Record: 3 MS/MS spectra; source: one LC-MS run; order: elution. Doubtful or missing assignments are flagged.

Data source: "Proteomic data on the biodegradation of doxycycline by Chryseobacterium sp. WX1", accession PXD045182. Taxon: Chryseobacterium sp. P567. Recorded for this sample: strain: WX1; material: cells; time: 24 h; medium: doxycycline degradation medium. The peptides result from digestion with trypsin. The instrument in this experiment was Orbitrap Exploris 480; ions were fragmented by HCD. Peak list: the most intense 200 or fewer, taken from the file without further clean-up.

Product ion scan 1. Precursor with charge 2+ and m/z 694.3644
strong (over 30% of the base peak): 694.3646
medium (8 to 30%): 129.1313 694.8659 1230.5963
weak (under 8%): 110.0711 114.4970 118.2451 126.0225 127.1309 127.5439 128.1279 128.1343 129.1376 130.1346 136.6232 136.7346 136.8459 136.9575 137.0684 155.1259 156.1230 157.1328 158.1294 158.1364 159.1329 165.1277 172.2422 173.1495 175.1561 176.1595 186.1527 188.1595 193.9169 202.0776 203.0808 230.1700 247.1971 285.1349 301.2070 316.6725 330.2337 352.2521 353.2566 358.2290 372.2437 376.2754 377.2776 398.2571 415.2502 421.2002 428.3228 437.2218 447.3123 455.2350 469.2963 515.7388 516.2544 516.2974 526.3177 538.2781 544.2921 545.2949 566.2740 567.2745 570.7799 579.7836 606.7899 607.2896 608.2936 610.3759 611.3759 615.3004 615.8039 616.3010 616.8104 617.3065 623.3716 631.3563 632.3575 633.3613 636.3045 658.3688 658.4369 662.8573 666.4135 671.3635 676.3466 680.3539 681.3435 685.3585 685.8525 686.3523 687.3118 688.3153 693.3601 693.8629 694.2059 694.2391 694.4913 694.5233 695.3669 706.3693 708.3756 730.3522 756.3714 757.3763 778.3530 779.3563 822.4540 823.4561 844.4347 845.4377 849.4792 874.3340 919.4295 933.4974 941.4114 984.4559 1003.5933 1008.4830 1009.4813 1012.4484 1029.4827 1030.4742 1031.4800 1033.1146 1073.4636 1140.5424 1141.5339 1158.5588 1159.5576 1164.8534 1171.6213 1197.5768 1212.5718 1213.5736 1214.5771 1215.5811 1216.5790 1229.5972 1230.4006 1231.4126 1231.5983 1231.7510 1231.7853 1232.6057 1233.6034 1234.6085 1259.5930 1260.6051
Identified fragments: 694.3646 [p^2+], 694.8659 [p^2+ isotope], 129.1313 [tag reporter], 130.1346 [tag reporter], 129.1376 [tag reporter], 127.1309 [tag reporter], 128.1279 [tag reporter], 128.1343 [tag reporter], 778.3530 [b5], 230.1700 [tag ion], 610.3759 [y3], 844.4347 [y5], 544.2921 [b3], 685.8525 [p-NH3^2+], 685.3585 [p-H2O^2+], 376.2754 [y1], 695.3669 [p^2+ 2nd isotope], 358.2290 [b1], 779.3563 [b5 isotope], 516.2974 [a3], 1012.4484 [b7], 611.3759 [y3 isotope], 845.4377 [y5 isotope], 330.2337 [a1], 984.4559 [a7], 447.3123 [y2], 686.3523 [p-NH3^2+ isotope], 941.4114 [b6], 545.2949 [b3 isotope], 415.2502 [b2], 377.2776 [y1 isotope], 730.3522 [y4-NH3]
Putative peptide: [TMT6plex]-QGEPDYAK[TMT6plex], carrying a sodium ion in place of a proton (+21.982 Da) at an undetermined site, good, 90%

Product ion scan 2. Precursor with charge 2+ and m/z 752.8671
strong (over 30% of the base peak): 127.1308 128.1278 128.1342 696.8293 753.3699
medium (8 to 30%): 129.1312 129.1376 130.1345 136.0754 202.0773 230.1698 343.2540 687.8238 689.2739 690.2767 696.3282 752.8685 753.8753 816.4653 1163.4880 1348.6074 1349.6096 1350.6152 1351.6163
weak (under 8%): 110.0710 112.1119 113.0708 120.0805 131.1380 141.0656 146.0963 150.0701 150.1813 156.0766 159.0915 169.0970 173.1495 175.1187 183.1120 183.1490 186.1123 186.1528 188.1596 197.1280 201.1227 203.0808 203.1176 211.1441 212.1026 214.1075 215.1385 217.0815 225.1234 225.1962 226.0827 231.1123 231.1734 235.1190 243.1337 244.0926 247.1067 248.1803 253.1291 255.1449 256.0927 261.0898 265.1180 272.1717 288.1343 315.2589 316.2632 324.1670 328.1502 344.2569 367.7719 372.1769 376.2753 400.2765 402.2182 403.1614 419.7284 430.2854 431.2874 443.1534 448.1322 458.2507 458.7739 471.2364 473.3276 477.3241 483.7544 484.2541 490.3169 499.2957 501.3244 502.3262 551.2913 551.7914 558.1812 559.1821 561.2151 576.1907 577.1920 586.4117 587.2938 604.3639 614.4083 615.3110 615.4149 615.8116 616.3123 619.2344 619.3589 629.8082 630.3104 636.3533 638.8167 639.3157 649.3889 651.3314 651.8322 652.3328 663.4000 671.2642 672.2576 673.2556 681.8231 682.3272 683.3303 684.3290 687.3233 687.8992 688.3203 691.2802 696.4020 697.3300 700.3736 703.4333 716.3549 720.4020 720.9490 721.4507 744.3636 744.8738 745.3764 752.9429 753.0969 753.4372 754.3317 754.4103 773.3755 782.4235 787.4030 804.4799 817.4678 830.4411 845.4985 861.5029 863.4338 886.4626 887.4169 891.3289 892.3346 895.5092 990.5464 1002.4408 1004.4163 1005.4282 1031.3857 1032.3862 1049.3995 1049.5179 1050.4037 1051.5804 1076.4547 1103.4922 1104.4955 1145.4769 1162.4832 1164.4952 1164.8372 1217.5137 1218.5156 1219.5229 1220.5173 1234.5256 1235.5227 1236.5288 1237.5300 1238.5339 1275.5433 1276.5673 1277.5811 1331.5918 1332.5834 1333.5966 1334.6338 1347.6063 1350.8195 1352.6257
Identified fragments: none made
Putative peptide: no confident match

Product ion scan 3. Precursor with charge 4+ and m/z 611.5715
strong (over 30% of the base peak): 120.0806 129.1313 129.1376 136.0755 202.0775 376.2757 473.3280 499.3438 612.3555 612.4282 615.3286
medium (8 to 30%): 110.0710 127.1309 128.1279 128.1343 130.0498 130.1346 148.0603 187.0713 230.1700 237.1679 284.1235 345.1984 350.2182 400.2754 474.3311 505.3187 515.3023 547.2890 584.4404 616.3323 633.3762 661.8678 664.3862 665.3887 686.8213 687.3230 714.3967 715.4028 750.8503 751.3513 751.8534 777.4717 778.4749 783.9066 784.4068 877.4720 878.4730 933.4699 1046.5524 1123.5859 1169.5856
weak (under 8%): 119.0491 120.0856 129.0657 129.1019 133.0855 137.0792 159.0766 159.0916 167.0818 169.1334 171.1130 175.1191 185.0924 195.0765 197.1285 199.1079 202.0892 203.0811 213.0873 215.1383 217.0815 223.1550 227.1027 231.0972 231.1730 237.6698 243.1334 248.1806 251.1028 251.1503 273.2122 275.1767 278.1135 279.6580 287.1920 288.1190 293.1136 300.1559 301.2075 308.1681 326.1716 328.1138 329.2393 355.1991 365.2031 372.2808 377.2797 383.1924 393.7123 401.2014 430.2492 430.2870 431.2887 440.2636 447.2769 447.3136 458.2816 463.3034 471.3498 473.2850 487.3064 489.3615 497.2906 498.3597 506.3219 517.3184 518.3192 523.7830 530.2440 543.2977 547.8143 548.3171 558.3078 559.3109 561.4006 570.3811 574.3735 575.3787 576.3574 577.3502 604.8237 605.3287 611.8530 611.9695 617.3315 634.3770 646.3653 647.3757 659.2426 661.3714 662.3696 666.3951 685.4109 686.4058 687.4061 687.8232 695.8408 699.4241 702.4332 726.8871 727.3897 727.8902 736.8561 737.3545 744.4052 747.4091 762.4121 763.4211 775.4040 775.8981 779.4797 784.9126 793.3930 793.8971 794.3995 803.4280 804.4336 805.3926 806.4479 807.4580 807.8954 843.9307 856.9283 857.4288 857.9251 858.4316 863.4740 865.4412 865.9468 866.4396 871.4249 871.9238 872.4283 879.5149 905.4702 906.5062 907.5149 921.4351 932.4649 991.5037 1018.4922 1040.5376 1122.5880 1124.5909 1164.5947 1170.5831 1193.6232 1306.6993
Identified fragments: 136.0755 [imm. Y], 473.3280 [y2], 615.3286 [b4], 376.2757 [y1], 129.1313 [tag reporter], 129.1376 [tag reporter], 130.1346 [tag reporter], 230.1700 [tag ion], 474.3311 [y2 isotope], 128.1279 [tag reporter], 127.1309 [tag reporter], 714.3967 [b5], 128.1343 [tag reporter], 237.1679 [y2^2+], 616.3323 [b4 isotope], 715.4028 [b5 isotope], 784.4068 [y11^2+ isotope], 783.9066 [y11^2+], 661.8678 [y9^2+ isotope], 686.4058 [a5], 137.0792 [imm. Y isotope], 574.3735 [y3], 865.9468 [y12^2+ isotope], 661.3714 [y9^2+], 430.2492 [b2], 377.2797 [y1 isotope], 865.4412 [y12^2+], 558.3078 [b3], 273.2122 [a1], 784.9126 [y11^2+ 2nd isotope], 662.3696 [y9^2+ 2nd isotope], 687.4061 [a5 isotope], 702.4332 [y4], 727.3897 [y10^2+ isotope], 237.6698 [y2^2+ isotope], 301.2075 [b1], 991.5037 [b7], 605.3287 [y8^2+ isotope], 559.3109 [b3 isotope], 727.8902 [y10^2+ 2nd isotope], 575.3787 [y3 isotope], 726.8871 [y10^2+], 604.8237 [y8^2+], 685.4109 [y4-NH3], 617.3315 [b4 2nd isotope], 856.9283 [y12-NH3^2+], 231.1730 [tag ion isotope]
Putative peptide: [TMT6plex]-AEQGVYNMLDQLQQTPK[TMT6plex] + a sodium ion in place of a proton (+21.982 Da) (site open), good, 90%